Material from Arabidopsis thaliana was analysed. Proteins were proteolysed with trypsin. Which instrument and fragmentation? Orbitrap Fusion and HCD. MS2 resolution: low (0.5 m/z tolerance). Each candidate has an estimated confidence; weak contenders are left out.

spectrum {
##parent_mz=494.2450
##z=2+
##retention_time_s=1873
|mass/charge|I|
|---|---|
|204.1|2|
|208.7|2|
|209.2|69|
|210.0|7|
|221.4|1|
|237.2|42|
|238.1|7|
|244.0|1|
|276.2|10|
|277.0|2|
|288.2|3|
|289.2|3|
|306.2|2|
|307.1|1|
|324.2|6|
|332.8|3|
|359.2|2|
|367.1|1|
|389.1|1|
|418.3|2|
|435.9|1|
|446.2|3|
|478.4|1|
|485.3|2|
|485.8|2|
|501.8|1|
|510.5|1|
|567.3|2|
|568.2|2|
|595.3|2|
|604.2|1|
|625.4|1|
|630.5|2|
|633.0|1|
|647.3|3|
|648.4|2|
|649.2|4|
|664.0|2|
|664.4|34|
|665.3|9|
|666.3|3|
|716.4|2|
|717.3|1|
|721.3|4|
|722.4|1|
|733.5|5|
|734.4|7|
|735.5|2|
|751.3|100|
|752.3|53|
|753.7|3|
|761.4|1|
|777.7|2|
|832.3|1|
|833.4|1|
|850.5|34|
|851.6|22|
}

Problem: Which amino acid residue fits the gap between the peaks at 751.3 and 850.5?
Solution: Subtraction gives 99.2, which matches the residue mass of valine (V) (99.1).

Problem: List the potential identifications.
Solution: HVSPGGFMR - firm

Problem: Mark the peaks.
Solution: 209.2 -> a2, 237.2 -> b2, 288.2 -> y2-H2O, 324.2 -> b3, 567.3 -> y5, 647.3 -> y6-NH3, 664.4 -> y6, 665.3 -> y6 isotope, 733.5 -> y7-H2O, 734.4 -> y7-NH3, 735.5 -> y7-NH3 isotope, 751.3 -> y7, 752.3 -> y7 isotope, 850.5 -> y8, 851.6 -> y8 isotope

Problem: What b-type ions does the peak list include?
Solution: b2 and b3.

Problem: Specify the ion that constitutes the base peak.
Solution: The identity of the m/z 751.3 peak is y7: the last 7 residues (SPGGFMR), charge 1+.

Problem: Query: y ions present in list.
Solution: y5, y6, y7 and y8.